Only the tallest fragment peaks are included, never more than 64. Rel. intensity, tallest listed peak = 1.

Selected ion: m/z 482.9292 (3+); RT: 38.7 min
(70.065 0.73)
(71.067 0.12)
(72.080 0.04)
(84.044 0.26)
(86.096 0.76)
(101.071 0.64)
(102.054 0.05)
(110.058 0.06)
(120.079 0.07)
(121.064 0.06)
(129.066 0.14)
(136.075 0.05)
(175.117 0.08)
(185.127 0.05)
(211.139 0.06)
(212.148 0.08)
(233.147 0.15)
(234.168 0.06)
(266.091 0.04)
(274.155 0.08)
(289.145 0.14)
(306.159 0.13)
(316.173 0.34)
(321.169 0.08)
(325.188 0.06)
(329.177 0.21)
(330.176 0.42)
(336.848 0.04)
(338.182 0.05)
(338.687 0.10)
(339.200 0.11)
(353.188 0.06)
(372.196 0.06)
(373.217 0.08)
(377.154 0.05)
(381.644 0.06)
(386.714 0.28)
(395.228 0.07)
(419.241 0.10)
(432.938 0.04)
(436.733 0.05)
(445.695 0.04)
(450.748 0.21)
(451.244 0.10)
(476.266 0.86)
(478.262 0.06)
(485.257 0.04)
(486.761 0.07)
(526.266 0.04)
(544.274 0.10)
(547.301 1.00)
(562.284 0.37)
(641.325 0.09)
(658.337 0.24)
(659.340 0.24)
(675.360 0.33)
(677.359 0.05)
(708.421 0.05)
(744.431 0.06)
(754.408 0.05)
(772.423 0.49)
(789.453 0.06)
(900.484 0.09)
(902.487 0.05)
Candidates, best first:
#1 YPVTTPLQAGLMR [98%]
Modified residues: none
Formula: C65H107N17O18S
Theoretical neutral mass: 1445.7701 Da
Error: -3.0 ppm
Bonds covered: 8 of 12
Source protein: Particulate methane monooxygenase, B subunit (pmoB, G4SZ64)
Position in protein: 258-270
Order taken from the database: Y1-T5
Fragment ions: y1 175.117, y2 306.159, y3 419.241, y4 476.266, y5 547.301, y5++ 274.155, y6 675.360, y6++ 338.182, b5 562.284, b6 659.340, b7 772.423, b8 900.484, y6-NH3 658.337, y9-NH3++ 485.257, b5-H2O 544.274, b6-H2O 641.325, b7-H2O 754.408, a7 744.431, internal AG 129.066, internal PLQ 339.200, immonium P 70.065, immonium V 72.080, immonium Q-NH3 84.044, immonium L/I 86.096, immonium Q 101.071, immonium Y 136.075, immonium P isotope 71.067

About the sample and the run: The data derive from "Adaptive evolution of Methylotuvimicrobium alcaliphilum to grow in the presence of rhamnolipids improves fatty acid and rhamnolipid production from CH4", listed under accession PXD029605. The origin of the sample is Methylotuvimicrobium alcaliphilum 20Z. The sample: material: cells; medium: Pi medium with methane. The protein sample was treated with trypsin for digestion. Spectra were acquired on 6550 iFunnel Q-TOF LC/MS.